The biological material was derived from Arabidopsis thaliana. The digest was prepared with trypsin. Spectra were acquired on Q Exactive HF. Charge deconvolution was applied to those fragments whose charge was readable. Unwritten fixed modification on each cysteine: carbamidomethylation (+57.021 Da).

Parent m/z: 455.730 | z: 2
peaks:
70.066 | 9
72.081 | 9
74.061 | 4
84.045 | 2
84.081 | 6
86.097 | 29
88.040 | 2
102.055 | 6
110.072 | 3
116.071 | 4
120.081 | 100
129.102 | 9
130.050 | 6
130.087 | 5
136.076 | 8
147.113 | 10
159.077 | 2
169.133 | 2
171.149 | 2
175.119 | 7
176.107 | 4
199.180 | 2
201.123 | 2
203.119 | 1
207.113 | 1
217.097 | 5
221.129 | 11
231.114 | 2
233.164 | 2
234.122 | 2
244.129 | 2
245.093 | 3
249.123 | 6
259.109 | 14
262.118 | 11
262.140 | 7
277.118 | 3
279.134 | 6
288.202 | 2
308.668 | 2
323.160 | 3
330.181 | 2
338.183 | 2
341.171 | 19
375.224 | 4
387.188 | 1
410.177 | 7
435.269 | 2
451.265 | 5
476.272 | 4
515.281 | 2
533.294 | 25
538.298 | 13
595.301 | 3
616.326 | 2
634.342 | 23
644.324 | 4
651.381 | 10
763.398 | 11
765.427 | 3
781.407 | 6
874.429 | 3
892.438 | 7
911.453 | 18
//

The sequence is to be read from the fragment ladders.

Neutral mass 909.445 Da (precursor m/z 455.730, 2+).

The y ladder begins at 19.018 (water plus a proton) and is read from the C-terminus:
y1 147.113: +128.095 = K
y2 262.140: +115.027 = D
y3 375.224: +113.084 = L/I
y4 476.272: +101.048 = T
y5 533.294: +57.022 = G
y6 634.342: +101.048 = T
y7 781.407: +147.065 = F
Beyond the last y ion, up to the whole peptide (MH+): 129.05 = possibly E

We read the b series from the N-terminus, starting from a proton (1.007):
b1 130.050: +129.043 = possibly E
b2 277.118: +147.068 = F

That gives [129.043]FTGTLDK; these steps do not settle the rest. Each L may be isoleucine.

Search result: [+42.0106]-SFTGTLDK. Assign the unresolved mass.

129.043 Da is [+42.0106]-S, whose residues add up to 129.043.
Peptide mass: 909.444 Da (calculated).

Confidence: 0.99
Assigned peaks: 74.061 is imm(T) | 84.081 is imm(K-NH3) | 86.097 is imm(L/I) | 88.040 is imm(D) | 102.055 is a(1) | 120.081 is imm(F) | 129.102 is y(1)-H2O | 130.050 is b(1) | 130.087 is y(1)-NH3 | 147.113 is y(1) | 159.077 is TG internal | 244.129 is y(2)-H2O | 249.123 is a(2) | 259.109 is b(2)-H2O | 262.140 is y(2) | 277.118 is b(2) | 308.668 is y(6)-H2O^2+ | 375.224 is y(3) | 387.188 is GTLD internal | 476.272 is y(4) | 515.281 is y(5)-H2O | 533.294 is y(5) | 616.326 is y(6)-H2O | 634.342 is y(6) | 763.398 is y(7)-H2O | 781.407 is y(7)